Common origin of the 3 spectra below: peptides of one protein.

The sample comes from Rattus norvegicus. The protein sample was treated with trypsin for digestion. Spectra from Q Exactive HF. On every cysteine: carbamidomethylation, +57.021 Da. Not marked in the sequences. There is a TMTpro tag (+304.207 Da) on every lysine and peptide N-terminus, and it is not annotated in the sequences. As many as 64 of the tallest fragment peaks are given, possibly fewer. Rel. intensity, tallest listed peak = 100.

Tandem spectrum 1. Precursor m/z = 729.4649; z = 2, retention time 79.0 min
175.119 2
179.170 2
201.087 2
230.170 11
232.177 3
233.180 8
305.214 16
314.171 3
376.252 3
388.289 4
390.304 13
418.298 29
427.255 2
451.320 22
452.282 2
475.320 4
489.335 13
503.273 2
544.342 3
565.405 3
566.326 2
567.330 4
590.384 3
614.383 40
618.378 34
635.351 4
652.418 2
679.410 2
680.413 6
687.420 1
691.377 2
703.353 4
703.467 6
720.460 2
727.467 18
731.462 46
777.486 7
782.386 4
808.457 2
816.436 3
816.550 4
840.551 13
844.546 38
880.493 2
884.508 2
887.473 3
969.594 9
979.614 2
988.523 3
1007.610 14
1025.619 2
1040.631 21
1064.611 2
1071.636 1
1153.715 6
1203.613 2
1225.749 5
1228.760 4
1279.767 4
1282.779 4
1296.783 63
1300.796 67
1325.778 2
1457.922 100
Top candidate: IAELIYK (0.99)
Ions assigned:
175.119 2 n/a
179.170 2 n/a
201.087 2 AE internal
230.170 11 n/a
232.177 3 n/a
233.180 8 n/a
305.214 16 cleaved tag
314.171 3 AEL internal
376.252 3 n/a
388.289 4 n/a
390.304 13 a1
418.298 29 b1
427.255 2 AELI internal
451.320 22 y1
452.282 2 n/a
475.320 4 n/a
489.335 13 b2
503.273 2 n/a
544.342 3 n/a
565.405 3 n/a
566.326 2 n/a
567.330 4 n/a
590.384 3 a3
614.383 40 y2
618.378 34 b3
635.351 4 n/a
652.418 2 n/a
679.410 2 n/a
680.413 6 n/a
687.420 1 n/a
691.377 2 n/a
703.353 4 n/a
703.467 6 a4
720.460 2 parent-H2O++
727.467 18 y3
731.462 46 b4
777.486 7 n/a
782.386 4 n/a
808.457 2 n/a
816.436 3 n/a
816.550 4 a5
840.551 13 y4
844.546 38 b5
880.493 2 n/a
884.508 2 n/a
887.473 3 n/a
969.594 9 y5
979.614 2 a6
988.523 3 n/a
1007.610 14 b6
1025.619 2 n/a
1040.631 21 y6
1064.611 2 n/a
1071.636 1 n/a
1153.715 6 n/a
1203.613 2 n/a
1225.749 5 n/a
1228.760 4 n/a
1279.767 4 n/a
1282.779 4 n/a
1296.783 63 n/a
1300.796 67 n/a
1325.778 2 n/a
1457.922 100 parent

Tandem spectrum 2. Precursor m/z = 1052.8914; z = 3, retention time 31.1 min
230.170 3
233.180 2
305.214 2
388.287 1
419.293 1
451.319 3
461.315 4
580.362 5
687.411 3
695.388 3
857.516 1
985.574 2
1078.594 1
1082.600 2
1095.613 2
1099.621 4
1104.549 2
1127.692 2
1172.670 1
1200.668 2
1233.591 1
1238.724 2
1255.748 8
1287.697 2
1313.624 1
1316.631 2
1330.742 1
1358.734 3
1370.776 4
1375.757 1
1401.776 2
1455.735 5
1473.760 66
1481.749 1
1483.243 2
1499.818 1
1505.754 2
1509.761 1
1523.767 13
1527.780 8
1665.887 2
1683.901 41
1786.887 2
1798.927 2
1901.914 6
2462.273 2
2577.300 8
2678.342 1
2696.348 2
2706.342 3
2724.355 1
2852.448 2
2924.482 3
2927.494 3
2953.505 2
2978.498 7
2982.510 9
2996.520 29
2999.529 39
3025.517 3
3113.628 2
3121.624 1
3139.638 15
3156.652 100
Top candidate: RPEAVQNTSADPSEDQKDEK (0.99)
Ions assigned:
230.170 3 n/a
233.180 2 n/a
305.214 2 cleaved tag
388.287 1 n/a
419.293 1 n/a
451.319 3 y1
461.315 4 b1
580.362 5 y2
687.411 3 b3
695.388 3 y3
857.516 1 b5
985.574 2 b6
1078.594 1 n/a
1082.600 2 b7-NH3
1095.613 2 n/a
1099.621 4 b7
1104.549 2 n/a
1127.692 2 y4
1172.670 1 a8
1200.668 2 b8
1233.591 1 n/a
1238.724 2 y5-NH3
1255.748 8 y5
1287.697 2 b9
1313.624 1 n/a
1316.631 2 n/a
1330.742 1 a10
1358.734 3 b10
1370.776 4 y6
1375.757 1 n/a
1401.776 2 n/a
1455.735 5 n/a
1473.760 66 b11
1481.749 1 n/a
1483.243 2 n/a
1499.818 1 y7
1505.754 2 n/a
1509.761 1 n/a
1523.767 13 n/a
1527.780 8 n/a
1665.887 2 y9-H2O
1683.901 41 y9
1786.887 2 b14
1798.927 2 y10
1901.914 6 b15
2462.273 2 b17
2577.300 8 b18
2678.342 1 y19-H2O
2696.348 2 y19
2706.342 3 b19
2724.355 1 n/a
2852.448 2 n/a
2924.482 3 n/a
2927.494 3 n/a
2953.505 2 n/a
2978.498 7 n/a
2982.510 9 n/a
2996.520 29 n/a
2999.529 39 n/a
3025.517 3 n/a
3113.628 2 n/a
3121.624 1 n/a
3139.638 15 n/a
3156.652 100 parent

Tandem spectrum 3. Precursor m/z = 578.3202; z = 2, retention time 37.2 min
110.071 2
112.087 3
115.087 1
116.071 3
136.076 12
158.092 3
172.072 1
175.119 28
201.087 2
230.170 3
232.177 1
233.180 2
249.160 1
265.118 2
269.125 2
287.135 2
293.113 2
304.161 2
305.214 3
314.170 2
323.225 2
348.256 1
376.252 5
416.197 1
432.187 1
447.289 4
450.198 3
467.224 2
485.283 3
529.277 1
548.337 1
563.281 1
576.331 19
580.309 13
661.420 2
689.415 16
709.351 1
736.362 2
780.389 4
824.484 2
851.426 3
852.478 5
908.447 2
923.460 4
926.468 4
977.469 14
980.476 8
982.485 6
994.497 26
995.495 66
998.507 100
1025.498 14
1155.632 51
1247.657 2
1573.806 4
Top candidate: AAELYER (0.99)
Ions assigned:
110.071 2 n/a
112.087 3 immonium R-NH3
115.087 1 n/a
116.071 3 n/a
136.076 12 immonium Y
158.092 3 y1-NH3
172.072 1 n/a
175.119 28 y1
201.087 2 n/a
230.170 3 n/a
232.177 1 n/a
233.180 2 n/a
249.160 1 n/a
265.118 2 n/a
269.125 2 n/a
287.135 2 y2-NH3
293.113 2 n/a
304.161 2 y2
305.214 3 cleaved tag
314.170 2 AEL internal
323.225 2 n/a
348.256 1 a1
376.252 5 b1
416.197 1 n/a
432.187 1 n/a
447.289 4 b2
450.198 3 y3-NH3
467.224 2 y3
485.283 3 n/a
529.277 1 n/a
548.337 1 a3
563.281 1 y4-NH3
576.331 19 b3
580.309 13 y4
661.420 2 a4
689.415 16 b4
709.351 1 y5
736.362 2 n/a
780.389 4 y6
824.484 2 a5
851.426 3 n/a
852.478 5 b5
908.447 2 n/a
923.460 4 n/a
926.468 4 n/a
977.469 14 n/a
980.476 8 n/a
982.485 6 n/a
994.497 26 n/a
995.495 66 n/a
998.507 100 n/a
1025.498 14 n/a
1155.632 51 parent
1247.657 2 n/a
1573.806 4 n/a

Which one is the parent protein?
cGMP-dependent 3',5'-cyclic phosphodiesterase (Pde2a, Q01062).

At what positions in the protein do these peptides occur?
RPEAVQNTSADPSEDQKDEK (189-208), IAELIYK (810-816), AAELYER (869-875).

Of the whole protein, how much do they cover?
34 of 928 residues (4%).